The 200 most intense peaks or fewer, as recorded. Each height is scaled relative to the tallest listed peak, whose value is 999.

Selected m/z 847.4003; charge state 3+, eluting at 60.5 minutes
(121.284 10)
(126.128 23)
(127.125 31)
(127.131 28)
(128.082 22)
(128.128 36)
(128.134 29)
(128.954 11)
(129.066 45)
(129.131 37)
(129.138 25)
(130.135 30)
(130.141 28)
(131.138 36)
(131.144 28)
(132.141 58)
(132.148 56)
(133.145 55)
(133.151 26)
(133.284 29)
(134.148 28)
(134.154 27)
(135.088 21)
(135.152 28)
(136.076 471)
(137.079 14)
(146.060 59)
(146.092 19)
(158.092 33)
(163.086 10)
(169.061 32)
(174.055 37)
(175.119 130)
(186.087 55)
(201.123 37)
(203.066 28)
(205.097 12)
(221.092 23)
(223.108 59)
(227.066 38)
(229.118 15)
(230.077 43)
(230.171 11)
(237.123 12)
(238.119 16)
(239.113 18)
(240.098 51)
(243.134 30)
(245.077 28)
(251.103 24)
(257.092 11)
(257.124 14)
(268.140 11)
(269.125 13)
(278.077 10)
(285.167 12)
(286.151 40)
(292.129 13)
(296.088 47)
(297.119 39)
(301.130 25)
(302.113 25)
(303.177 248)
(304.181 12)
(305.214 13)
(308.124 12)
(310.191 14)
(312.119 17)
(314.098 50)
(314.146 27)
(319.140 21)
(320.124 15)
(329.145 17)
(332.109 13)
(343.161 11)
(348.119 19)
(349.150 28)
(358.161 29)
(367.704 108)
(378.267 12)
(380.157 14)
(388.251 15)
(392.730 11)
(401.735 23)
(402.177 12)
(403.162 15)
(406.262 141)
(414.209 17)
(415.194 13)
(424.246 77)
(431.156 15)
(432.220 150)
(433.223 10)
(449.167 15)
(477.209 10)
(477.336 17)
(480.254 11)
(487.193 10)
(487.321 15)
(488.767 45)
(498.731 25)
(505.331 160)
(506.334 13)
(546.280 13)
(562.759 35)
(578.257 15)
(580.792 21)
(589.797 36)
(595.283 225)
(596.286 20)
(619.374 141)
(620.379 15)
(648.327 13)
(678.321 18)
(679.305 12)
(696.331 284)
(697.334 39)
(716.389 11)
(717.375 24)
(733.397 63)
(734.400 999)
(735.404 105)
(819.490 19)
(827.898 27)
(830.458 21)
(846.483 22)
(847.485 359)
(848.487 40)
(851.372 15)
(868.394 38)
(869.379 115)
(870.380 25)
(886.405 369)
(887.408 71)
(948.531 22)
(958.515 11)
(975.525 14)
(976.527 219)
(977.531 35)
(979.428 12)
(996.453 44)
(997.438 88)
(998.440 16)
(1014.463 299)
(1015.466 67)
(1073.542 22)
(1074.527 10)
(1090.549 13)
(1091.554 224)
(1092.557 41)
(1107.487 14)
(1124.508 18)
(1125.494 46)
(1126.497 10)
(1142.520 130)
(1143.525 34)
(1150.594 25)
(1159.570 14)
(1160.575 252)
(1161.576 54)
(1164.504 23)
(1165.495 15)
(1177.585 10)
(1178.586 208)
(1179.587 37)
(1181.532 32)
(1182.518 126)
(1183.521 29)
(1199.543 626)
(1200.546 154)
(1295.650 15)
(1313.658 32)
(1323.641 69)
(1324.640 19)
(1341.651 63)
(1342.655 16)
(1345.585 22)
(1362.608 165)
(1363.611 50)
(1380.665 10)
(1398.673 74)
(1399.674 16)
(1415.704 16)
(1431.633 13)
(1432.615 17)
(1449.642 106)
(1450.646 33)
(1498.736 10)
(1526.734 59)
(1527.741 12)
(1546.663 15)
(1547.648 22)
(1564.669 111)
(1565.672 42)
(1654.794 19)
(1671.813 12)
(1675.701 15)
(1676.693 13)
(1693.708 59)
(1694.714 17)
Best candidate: (tmtpro)-TVNDLEDSYGQQW(kyn)TYEQR (prob. 0.90)
Theoretical neutral mass: 2539.1788 Da
Precursor mass error: +0.1 ppm
Share of listed intensity explained: 84%
Cleavages seen: 17 of 17
Organism: Mus musculus
Peak annotations: 126.128 = tag reporter, 127.125 = tag reporter, 127.131 = tag reporter, 128.128 = tag reporter, 128.134 = tag reporter, 129.131 = tag reporter, 129.138 = tag reporter, 130.135 = tag reporter, 130.141 = tag reporter, 131.138 = tag reporter, 131.144 = tag reporter, 132.141 = tag reporter, 132.148 = tag reporter, 133.145 = tag reporter, 133.151 = tag reporter, 134.148 = tag reporter, 134.154 = tag reporter, 135.152 = tag reporter, 136.076 = Imm-Y, 137.079 = Imm-Y iso1, 158.092 = y1-NH3, 175.119 = y1, 186.087 = internal GQ, 201.123 = internal DL-CO, 203.066 = internal DS, 221.092 = internal YG, 223.108 = internal SY-CO, 227.066 = internal ED-H2O, 229.118 = internal DL, 230.077 = internal ND, 243.134 = internal LE, 245.077 = internal ED, 251.103 = internal SY, 257.124 = internal QQ, 285.167 = y2-H2O, 286.151 = y2-NH3, 292.129 = internal W(kyn)T, 303.177 = y2, 304.181 = y2 iso1, 305.214 = cleaved tag, 308.124 = internal SYG, 314.098 = internal EDS-H2O, 314.146 = internal GQQ, 319.140 = internal QW(kyn), 329.145 = internal VND, 332.109 = internal EDS, 343.161 = internal NDL, 349.150 = internal YGQ, 358.161 = internal DLE, 378.267 = a1, 406.262 = b1, 414.209 = y3-H2O, 415.194 = y3-NH3, 432.220 = y3, 433.223 = y3 iso1, 477.209 = internal YGQQ, 477.336 = a2, 487.321 = b2-H2O, 498.731 = y7-H2O(2+), 505.331 = b2, 506.334 = b2 iso1, 562.759 = y8-H2O(2+), 578.257 = y4-NH3, 595.283 = y4, 596.286 = y4 iso1, 619.374 = b3, 620.379 = b3 iso1, 678.321 = y5-H2O, 679.305 = y5-NH3, 696.331 = y5, 697.334 = y5 iso1, 716.389 = b4-H2O, 717.375 = b4-NH3, 734.400 = b4, 735.404 = b4 iso1, 830.458 = b5-NH3, 868.394 = y6-H2O, 869.379 = y6-NH3, 870.380 = y6-NH3 iso1, 886.405 = y6, 887.408 = y6 iso1, 948.531 = a6, 958.515 = b6-H2O, 976.527 = b6, 977.531 = b6 iso1, 996.453 = y7-H2O, 997.438 = y7-NH3, 998.440 = y7-NH3 iso1, 1014.463 = y7, 1015.466 = y7 iso1, 1073.542 = b7-H2O, 1074.527 = b7-NH3, 1091.554 = b7, 1092.557 = b7 iso1, 1124.508 = y8-H2O, 1125.494 = y8-NH3, 1126.497 = y8-NH3 iso1, 1142.520 = y8, 1143.525 = y8 iso1, 1150.594 = a8, 1160.575 = b8-H2O, 1161.576 = b8-H2O iso1, 1178.586 = b8, 1179.587 = b8 iso1, 1181.532 = y9-H2O, 1182.518 = y9-NH3, 1183.521 = y9-NH3 iso1, 1199.543 = y9, 1200.546 = y9 iso1, 1313.658 = a9, 1323.641 = b9-H2O, 1324.640 = b9-H2O iso1, 1341.651 = b9, 1342.655 = b9 iso1, 1345.585 = y10-NH3, 1362.608 = y10, 1363.611 = y10 iso1, 1380.665 = b10-H2O, 1398.673 = b10, 1399.674 = b10 iso1, 1431.633 = y11-H2O, 1432.615 = y11-NH3, 1449.642 = y11, 1450.646 = y11 iso1, 1498.736 = a11, 1526.734 = b11, 1527.741 = b11 iso1, 1546.663 = y12-H2O, 1547.648 = y12-NH3, 1564.669 = y12, 1565.672 = y12 iso1, 1654.794 = b12, 1675.701 = y13-H2O, 1676.693 = y13-H2O iso1, 1693.708 = y13, 1694.714 = y13 iso1

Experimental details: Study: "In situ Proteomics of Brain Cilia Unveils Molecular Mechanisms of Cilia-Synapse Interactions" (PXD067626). This sample is of Mus musculus origin. Recorded for this sample: extract: streptavidin-enriched biotinylated proteins; fraction: fraction 3. Cleavage enzyme: trypsin. The data were collected using HCD fragmentation.